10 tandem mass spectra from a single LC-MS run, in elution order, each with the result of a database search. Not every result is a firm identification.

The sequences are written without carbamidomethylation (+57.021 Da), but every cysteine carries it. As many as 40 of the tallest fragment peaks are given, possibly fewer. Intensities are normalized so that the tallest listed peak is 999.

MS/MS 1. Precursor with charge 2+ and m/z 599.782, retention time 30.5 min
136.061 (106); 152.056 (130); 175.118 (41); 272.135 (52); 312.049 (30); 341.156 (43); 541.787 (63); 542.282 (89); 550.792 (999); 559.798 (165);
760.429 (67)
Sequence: RDS[Phospho]GVGASLTR
Confidence: 0.85
Competing matches: another sequence or form, 0.15
Chemical formula: C44H80N17O20P
Bond coverage: 3 of 10
Order not shown by the fragments: R1-D2, G4-T10
Matched peaks: 175.118 y1, 272.135 b2, 341.156 b3-98, 550.792 parent-98^2, 760.429 y8

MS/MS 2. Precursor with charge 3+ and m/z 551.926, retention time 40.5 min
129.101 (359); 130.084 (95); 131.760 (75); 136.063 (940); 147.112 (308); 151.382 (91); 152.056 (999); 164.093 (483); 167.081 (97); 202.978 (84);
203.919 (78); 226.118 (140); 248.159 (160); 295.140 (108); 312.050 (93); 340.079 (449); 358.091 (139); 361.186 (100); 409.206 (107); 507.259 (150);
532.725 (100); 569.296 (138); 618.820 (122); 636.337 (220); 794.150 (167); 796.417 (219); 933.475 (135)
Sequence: QSS[Phospho]PQLHNLASYTK
Confidence: 0.70
Competing matches: QS[Phospho]SPQLHNLASYTK, 0.20
Localization is not certain.
Matched peaks (top candidate): 129.101 y1-18, 130.084 y1-17, 147.112 y1, 248.159 y2, 569.296 y5, 636.337 y11^2, 796.417 y7, 933.475 y8

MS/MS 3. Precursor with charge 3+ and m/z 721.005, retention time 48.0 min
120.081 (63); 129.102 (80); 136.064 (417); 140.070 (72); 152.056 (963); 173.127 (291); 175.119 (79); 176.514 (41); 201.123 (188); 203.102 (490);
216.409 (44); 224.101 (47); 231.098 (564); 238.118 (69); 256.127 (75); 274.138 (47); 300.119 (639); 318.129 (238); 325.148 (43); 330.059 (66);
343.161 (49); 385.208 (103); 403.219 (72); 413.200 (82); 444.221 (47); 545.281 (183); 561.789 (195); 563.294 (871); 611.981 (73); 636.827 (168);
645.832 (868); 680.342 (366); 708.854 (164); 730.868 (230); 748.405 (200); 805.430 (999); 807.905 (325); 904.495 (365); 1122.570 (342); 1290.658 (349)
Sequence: TESITATS[Phospho]PASMVGGKPGSFR
Confidence: 0.98
Chemical formula: C88H146N25O34PS
Bond coverage: 9 of 20
Order not shown by the fragments: T1-E2, I4-S8, P9-A10, S11-M12, G15-K16, P17-F20
Matched peaks: 120.081 immonium F, 173.127 internal SI-28, 175.119 y1, 201.123 internal SI, 203.102 a2, 231.098 b2, 238.118 internal PAS-18, 256.127 internal PAS, 274.138 internal TAT, 300.119 b3-18, 318.129 b3, 403.219 y8^2, 413.200 b4-18, 545.281 y5-18, 561.789 y11^2, 563.294 y5, 636.827 y13-18^2, 645.832 y13^2, 680.342 y14-98^2, 730.868 y15-98^2, 748.405 y7, 805.430 y8, 904.495 y9, 1122.570 y11, 1290.658 y13

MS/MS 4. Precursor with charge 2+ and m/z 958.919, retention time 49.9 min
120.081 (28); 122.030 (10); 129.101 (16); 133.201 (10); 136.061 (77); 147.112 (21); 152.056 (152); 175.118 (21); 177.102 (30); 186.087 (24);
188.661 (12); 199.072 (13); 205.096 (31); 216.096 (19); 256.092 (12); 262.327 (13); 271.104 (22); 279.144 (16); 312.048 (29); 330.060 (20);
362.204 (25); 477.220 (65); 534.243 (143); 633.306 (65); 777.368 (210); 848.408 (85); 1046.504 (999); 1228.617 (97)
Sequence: GFGQSNS[Phospho]LPTAGSVGGGMGR
Confidence: 0.80
Competing matches: GFGQS[Phospho]NSLPTAGSVGGGMGR, 0.10
Localization is not certain.
Matched peaks (top candidate): 120.081 immonium F, 175.118 y1, 177.102 a2, 186.087 internal GQ, 205.096 b2, 216.096 internal QS, 477.220 y5, 534.243 y6, 633.306 y7, 777.368 y9, 848.408 y10, 1046.504 y12, 1228.617 y14-98

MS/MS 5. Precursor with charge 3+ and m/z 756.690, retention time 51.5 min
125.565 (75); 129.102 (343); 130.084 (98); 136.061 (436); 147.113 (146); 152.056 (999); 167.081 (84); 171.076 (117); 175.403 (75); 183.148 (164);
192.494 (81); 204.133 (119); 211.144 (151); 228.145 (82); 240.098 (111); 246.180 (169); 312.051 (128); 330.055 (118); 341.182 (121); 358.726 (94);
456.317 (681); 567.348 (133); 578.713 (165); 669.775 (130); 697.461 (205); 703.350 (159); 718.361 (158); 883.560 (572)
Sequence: S[Phospho]TSSAM[Oxidation]SGSHQDLSVIQPIVK
Confidence: 0.25
Competing matches: ST[Phospho]SSAM[Oxidation]SGSHQDLSVIQPIVK, 0.25; STSS[Phospho]AM[Oxidation]SGSHQDLSVIQPIVK, 0.10; STSSAM[Oxidation]SGS[Phospho]HQDLSVIQPIVK, 0.10; another sequence or form, 0.30
Localization is not certain.
Matched peaks (top candidate): 129.102 y1-18, 130.084 y1-17, 147.113 y1, 171.076 b2-98, 246.180 y2, 456.317 y4, 567.348 y5-17, 697.461 y6, 883.560 y8

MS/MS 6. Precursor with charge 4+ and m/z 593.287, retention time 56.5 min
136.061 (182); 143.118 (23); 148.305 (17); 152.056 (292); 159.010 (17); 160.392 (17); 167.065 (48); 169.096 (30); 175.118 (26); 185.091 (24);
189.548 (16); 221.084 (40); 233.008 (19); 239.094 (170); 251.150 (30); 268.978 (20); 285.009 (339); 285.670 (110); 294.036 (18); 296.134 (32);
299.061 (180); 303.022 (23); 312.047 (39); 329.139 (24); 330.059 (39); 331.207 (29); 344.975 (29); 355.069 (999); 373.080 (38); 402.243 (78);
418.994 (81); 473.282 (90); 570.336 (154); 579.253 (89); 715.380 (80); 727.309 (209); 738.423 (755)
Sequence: S[Phospho]PTMEQAVQTASAHLPAPAAVGR
Confidence: 0.35
Competing matches: SPT[Phospho]MEQAVQTASAHLPAPAAVGR, 0.25; SPTMEQAVQTAS[Phospho]AHLPAPAAVGR, 0.15; SPTMEQAVQT[Phospho]ASAHLPAPAAVGR, 0.10
Localization is not certain.
Matched peaks (top candidate): 175.118 y1, 285.670 y6^2, 296.134 internal SAH, 331.207 y3, 402.243 y4, 473.282 y5, 570.336 y6, 715.380 y15-17^2, 727.309 b7-98, 738.423 y8

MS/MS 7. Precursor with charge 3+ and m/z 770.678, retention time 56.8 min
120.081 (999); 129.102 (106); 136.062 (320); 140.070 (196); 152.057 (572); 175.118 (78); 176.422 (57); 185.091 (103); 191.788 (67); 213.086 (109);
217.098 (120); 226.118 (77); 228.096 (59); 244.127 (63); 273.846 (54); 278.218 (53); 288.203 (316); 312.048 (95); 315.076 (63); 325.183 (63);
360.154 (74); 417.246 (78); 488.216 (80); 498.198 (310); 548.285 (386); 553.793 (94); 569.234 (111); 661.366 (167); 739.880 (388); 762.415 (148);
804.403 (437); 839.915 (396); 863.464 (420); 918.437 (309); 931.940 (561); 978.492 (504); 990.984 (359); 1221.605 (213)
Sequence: ETFS[Phospho]SAEGTVDKDTTIMELR
Confidence: 0.50
Competing matches: ET[Phospho]FSSAEGTVDKDTTIMELR, 0.30; ETFSS[Phospho]AEGTVDKDTTIMELR, 0.15
Localization is not certain.
Matched peaks (top candidate): 120.081 immonium F, 175.118 y1, 213.086 b2-18, 244.127 internal DK, 288.203 y2, 315.076 internal FS[Phospho], 360.154 b3-18, 417.246 y3, 548.285 y4, 553.793 y9^2, 661.366 y5, 739.880 y13^2, 762.415 y6, 804.403 y14^2, 839.915 y15^2, 863.464 y7, 978.492 y8, 1221.605 y10

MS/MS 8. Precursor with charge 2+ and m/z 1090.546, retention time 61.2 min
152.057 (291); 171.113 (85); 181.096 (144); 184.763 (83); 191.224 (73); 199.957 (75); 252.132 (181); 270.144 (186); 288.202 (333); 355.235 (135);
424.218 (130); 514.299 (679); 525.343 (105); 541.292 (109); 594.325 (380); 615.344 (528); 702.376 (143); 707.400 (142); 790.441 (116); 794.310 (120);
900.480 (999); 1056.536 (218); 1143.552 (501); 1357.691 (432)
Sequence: TAPTALGITLSSS[Phospho]PTSTPELR
Confidence: 0.70
Competing matches: TAPTALGITLSS[Phospho]SPTSTPELR, 0.15; another sequence or form, 0.15
Localization is not certain.
Matched peaks (top candidate): 171.113 internal LG, 252.132 b3-18, 270.144 b3, 288.202 y2, 355.235 internal ALGI, 424.218 b5-18, 514.299 y4, 594.325 b7-18, 615.344 y5, 702.376 y6, 707.400 b8-18, 900.480 y8, 1056.536 y10-98, 1143.552 y11-98, 1357.691 y13-98

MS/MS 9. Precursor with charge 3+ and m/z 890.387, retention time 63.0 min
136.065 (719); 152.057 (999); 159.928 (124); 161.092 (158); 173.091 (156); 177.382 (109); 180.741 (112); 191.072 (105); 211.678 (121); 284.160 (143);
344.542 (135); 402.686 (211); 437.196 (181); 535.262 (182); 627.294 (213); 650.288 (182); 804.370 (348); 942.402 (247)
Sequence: SESGGLGVSM[Oxidation]VEYVLSSS[Phospho]PGDSCLR
Confidence: 0.40
Competing matches: SESGGLGVSM[Oxidation]VEYVLS[Phospho]SSPGDSCLR, 0.10; SESGGLGVSM[Oxidation]VEYVLSS[Phospho]SPGDSCLR, 0.05; another sequence or form, 0.45
Localization is not certain.
Matched peaks (top candidate): 402.686 y7^2, 437.196 y8-98^2, 535.262 y4, 650.288 y5, 804.370 y7

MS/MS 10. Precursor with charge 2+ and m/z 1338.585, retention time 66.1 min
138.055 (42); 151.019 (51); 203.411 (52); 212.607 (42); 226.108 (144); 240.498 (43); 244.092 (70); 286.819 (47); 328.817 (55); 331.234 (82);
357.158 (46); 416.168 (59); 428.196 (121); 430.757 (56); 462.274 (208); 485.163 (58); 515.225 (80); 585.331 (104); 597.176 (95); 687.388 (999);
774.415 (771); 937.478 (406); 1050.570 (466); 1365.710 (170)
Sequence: LENEGS[Phospho]DEDIETDVLYSPQMALK
Confidence: 0.85
Competing matches: another sequence or form, 0.15
Chemical formula: C110H175N26O47PS
Bond coverage: 7 of 22
Order not shown by the fragments: L1-E11, T12-V14, P18-Q19, A21-K23
Matched peaks: 244.092 internal EN, 331.234 y3, 357.158 internal PQM, 428.196 internal PQMA, 462.274 y4, 687.388 y6, 774.415 y7, 937.478 y8, 1050.570 y9, 1365.710 y12

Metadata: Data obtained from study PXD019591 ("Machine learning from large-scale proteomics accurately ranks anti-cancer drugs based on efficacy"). Sample species: Homo sapiens. Sample details: material: cancer cell line. Enzymatic digestion was performed using trypsin. The data come from Q Exactive Plus.